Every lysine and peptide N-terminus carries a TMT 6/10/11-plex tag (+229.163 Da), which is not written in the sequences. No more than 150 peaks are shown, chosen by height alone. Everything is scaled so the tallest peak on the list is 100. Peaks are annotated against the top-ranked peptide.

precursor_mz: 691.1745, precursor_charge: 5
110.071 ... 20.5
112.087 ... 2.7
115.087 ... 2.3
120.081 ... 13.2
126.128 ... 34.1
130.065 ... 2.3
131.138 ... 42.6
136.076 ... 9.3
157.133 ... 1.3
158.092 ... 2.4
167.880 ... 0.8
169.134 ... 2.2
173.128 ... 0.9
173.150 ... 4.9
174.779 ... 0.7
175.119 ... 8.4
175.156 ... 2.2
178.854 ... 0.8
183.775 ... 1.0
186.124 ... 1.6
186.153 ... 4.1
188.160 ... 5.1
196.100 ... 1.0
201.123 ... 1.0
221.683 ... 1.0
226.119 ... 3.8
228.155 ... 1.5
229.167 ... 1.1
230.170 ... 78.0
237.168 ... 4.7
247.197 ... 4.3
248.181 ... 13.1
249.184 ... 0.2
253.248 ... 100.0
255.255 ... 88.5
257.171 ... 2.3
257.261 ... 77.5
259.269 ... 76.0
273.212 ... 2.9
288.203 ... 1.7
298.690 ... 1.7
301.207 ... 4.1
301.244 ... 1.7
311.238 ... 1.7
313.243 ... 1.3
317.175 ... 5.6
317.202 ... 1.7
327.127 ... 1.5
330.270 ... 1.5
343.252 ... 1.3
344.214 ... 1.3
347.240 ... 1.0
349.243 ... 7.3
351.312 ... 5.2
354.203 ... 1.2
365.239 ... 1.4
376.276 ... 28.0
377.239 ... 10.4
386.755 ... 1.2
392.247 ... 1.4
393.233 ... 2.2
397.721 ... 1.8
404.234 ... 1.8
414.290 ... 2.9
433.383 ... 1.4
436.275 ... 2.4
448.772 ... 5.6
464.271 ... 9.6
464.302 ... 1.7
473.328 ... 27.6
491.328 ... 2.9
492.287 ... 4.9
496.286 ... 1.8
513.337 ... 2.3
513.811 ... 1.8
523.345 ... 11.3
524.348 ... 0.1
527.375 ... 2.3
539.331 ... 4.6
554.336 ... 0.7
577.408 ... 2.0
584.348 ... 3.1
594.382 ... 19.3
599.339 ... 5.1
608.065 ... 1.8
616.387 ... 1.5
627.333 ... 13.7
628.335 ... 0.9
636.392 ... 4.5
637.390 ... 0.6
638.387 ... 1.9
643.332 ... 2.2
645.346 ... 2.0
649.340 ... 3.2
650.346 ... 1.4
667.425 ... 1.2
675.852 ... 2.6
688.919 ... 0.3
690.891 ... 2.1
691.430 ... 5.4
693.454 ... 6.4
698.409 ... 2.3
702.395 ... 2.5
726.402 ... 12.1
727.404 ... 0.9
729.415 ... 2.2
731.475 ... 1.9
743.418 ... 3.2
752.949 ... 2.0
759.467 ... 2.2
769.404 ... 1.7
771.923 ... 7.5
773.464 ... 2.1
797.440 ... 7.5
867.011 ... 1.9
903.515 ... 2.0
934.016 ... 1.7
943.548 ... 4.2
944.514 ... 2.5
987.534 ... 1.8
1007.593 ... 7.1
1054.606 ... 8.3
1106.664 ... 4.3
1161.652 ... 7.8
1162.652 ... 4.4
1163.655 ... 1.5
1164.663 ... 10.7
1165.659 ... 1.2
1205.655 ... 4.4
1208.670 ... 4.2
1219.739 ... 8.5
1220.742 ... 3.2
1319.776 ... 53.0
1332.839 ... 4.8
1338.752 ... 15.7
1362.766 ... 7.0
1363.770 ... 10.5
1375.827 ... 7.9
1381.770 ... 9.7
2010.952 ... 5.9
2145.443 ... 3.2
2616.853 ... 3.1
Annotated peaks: tag ion at 230.170, reporter ion at 131.138, reporter ion at 126.128, y1 at 376.276, y2 at 473.328, imm(H) at 110.071, b9 at 1338.752, imm(F) at 120.081, imm(Y) at 136.076, b6 at 1054.606, b11^2 at 771.923, b4^2 at 448.772, b5^2 at 492.287, y2^2 at 237.168, y3 at 636.392, b10^2 at 743.418, b7^2 at 584.348, y3 isotope at 637.390
Top candidate: GKHDSAIGNFGIPQYGGSMAGNVVYPK - 90%
Modified residues: only the fixed ones; Theoretical neutral mass: 3450.8327 Da; Precursor error: +1.0 ppm; Bonds covered: 10 of 26

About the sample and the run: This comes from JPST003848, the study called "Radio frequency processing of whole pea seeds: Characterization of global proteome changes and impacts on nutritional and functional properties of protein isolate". Origin (species): Lathyrus oleraceus subsp. oleraceus. Recorded for this sample: material: seed protein isolate. Digested with trypsin. The instrument in this experiment was Q Exactive.